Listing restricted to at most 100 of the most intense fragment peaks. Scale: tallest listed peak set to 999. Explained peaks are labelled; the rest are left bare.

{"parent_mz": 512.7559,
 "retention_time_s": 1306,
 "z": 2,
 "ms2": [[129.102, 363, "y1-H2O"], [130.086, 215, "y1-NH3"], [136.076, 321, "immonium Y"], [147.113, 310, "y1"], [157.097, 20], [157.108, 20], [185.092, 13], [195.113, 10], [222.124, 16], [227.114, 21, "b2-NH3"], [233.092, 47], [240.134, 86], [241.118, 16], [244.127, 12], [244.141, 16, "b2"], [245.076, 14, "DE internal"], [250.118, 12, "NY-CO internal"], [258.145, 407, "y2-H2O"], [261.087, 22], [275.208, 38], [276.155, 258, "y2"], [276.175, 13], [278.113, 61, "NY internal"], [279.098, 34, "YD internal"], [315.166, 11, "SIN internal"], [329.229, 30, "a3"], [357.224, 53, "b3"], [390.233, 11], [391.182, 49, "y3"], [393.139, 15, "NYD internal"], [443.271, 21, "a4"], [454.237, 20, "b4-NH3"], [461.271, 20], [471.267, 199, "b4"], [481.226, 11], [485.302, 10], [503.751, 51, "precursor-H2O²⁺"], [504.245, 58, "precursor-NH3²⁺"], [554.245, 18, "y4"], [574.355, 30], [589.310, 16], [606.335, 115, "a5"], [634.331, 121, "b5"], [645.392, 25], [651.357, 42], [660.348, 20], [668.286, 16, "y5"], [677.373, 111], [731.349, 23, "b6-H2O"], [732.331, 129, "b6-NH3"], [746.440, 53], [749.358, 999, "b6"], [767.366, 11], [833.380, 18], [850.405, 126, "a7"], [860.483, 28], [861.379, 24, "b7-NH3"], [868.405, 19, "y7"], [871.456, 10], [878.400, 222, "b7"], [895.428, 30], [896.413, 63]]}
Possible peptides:
1) RSINYDEK [secure, 99%]
PTMs: none; Molecular formula: C43H69N13O16; Intensity explained: 84%; Bond coverage: 7 of 7; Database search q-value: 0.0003; Specificity: one end was not made by the enzyme

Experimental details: The digestion used trypsin. Measured on Orbitrap Exploris 480 (HCD).